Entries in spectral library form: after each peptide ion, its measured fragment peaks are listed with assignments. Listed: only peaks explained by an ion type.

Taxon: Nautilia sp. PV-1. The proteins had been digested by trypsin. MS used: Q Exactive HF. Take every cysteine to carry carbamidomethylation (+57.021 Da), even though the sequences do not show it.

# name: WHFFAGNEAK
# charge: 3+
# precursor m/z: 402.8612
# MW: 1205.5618
# Peak m/z	Abund	annotation
110.071	17	Imm-H
120.081	100	Imm-F
129.102	33	y(1)-H2O
130.086	20	y(1)-NH3
147.113	37	y(1)
159.092	15	Imm-W
172.071	14	int(GN)
191.118	13	int(FA-CO)
200.139	8	y(2)-H2O
201.123	6	y(2)-NH3
218.150	38	y(2)
219.112	19	int(FA)
244.093	8	int(NE)
257.139	7	int(HF-CO)
285.134	12	int(HF)
301.114	17	int(GNE)
315.130	7	int(NEA)
324.145	72	b(2)
329.181	24	y(3)-H2O
347.192	10	y(3)
372.150	8	int(AGNE)
432.202	6	int(HFF)
444.208	8	y(4)-NH3
461.235	14	y(4)
471.213	73	b(3)
501.229	14	y(5)-NH3
518.256	63	y(5)
572.263	6	y(6)-NH3
589.292	20	y(6)
618.281	10	b(4)
Assignment confidence: 99%

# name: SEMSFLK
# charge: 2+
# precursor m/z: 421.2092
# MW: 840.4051
# Peak m/z	Abund	annotation
102.055	12	Imm-E
104.053	10	Imm-M
120.081	64	Imm-F
129.102	57	y(1)-H2O
130.086	28	y(1)-NH3
147.113	59	y(1)
189.087	100	a(2)
217.081	35	b(2)
219.079	10	int(MS)
235.107	35	int(SF)
260.197	42	y(2)
348.137	49	int(MSF-H2O)
366.148	32	int(MSF)
407.266	15	y(3)
494.296	30	y(4)
625.337	73	y(5)
Assignment confidence: 98%